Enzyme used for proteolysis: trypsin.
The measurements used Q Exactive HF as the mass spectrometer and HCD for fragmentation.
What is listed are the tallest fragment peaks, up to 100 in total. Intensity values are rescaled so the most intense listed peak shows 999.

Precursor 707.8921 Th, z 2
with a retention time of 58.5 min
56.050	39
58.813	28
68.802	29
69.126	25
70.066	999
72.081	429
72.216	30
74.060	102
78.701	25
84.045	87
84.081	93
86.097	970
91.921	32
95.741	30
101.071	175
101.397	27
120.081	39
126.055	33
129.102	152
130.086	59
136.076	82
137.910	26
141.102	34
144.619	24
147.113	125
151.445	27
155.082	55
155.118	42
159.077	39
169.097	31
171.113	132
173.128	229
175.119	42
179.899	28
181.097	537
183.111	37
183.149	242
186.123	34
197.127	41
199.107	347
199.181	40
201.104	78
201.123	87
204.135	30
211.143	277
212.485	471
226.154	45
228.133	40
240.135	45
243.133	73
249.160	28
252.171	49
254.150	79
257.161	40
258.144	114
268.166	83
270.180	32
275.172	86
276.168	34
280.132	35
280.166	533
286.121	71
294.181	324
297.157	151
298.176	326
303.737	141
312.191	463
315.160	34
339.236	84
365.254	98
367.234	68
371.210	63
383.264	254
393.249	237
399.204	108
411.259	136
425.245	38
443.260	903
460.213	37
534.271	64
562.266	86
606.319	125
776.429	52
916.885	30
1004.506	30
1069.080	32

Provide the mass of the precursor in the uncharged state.
It is 1413.770 Da, since (m/z − 1.00728) × 2 gives that value.

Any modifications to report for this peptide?
No modification to report.

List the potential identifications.
IPTVPMGLYPAQK 0.99

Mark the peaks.
- 147.113: y1
- 275.172: y2
- 443.260: y4
- 606.319: y5
- 776.429: y7
- 211.143: b2
- 312.191: b3
- 411.259: b4
- 129.102: y1-H2O
- 130.086: y1-NH3
- 257.161: y2-H2O
- 258.144: y2-NH3
- 294.181: b3-H2O
- 393.249: b4-H2O
- 183.149: a2
- 383.264: a4
- 141.102: int(PA-CO)
- 169.097: int(PA)
- 171.113: int(GL)
- 173.128: int(TV-CO)
- 181.097: int(PT-H2O)
- 183.111: int(TV-H2O)
- 197.127: int(VP)
- 199.107: int(PT)
- 201.123: int(TV)
- 280.166: int(PTV-H2O)
- 286.121: int(PMG)
- 297.157: int(PAQ)
- 298.176: int(PTV)
- 399.204: int(PMGL)
- 562.266: int(PMGLY)
- 70.066: imm. P
- 72.081: imm. V
- 74.060: imm. T
- 84.045: imm. Q-NH3
- 84.081: imm. K-NH3
- 86.097: imm. L/I
- 101.071: imm. Q
- 136.076: imm. Y

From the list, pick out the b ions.
b2, b3 and b4.

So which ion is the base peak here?
The signal at m/z 70.066 corresponds to imm. P, namely the immonium ion of proline.

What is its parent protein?
Periplasmic component/surface antigen (NlpA) (R53137_KAKDMLNK_00008, A0ABN9YK81), residues 111 to 123 (not unique: other genes encoding it, 1).